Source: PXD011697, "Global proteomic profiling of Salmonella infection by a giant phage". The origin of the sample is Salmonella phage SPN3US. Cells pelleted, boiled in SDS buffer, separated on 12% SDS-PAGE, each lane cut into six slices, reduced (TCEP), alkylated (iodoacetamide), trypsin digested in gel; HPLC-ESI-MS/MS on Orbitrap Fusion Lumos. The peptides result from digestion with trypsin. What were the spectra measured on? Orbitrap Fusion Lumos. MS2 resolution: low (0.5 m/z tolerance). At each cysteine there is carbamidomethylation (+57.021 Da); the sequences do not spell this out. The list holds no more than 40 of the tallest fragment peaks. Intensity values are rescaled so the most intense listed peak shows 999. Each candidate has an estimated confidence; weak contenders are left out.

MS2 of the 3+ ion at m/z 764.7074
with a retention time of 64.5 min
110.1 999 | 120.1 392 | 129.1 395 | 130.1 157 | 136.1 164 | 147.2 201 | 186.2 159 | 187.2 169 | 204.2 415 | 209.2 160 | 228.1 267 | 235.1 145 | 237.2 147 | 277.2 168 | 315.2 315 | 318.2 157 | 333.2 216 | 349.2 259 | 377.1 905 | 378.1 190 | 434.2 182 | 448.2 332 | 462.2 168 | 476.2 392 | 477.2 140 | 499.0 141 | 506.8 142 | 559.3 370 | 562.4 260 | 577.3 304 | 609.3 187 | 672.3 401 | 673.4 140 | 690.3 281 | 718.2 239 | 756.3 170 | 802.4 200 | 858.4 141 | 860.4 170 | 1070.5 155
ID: (pyro)-EQHVTIPAHQVNAEFFEEGK
Conf.: 0.75
Runners-up: n/a
Observed mass: 2291.100 Da
Fragment assignments:
imm H: 110.1
imm F: 120.1
y1-18: 129.1
y1: 147.2
y2-18: 186.2
y2-17: 187.2
y2: 204.2
y3-18: 315.2
y3: 333.2
a3: 349.2
b3: 377.1
b3 isotope: 378.1
a4: 448.2
y4: 462.2
b4: 476.2
b4 isotope: 477.2
b5-18: 559.3
b10^2+: 562.4
b5: 577.3
y5: 609.3
b6-18: 672.3
b6: 690.3
y12^2+: 718.2
y6: 756.3
y14^2+: 802.4
b8 or y15^2+: 858.4
y9: 1070.5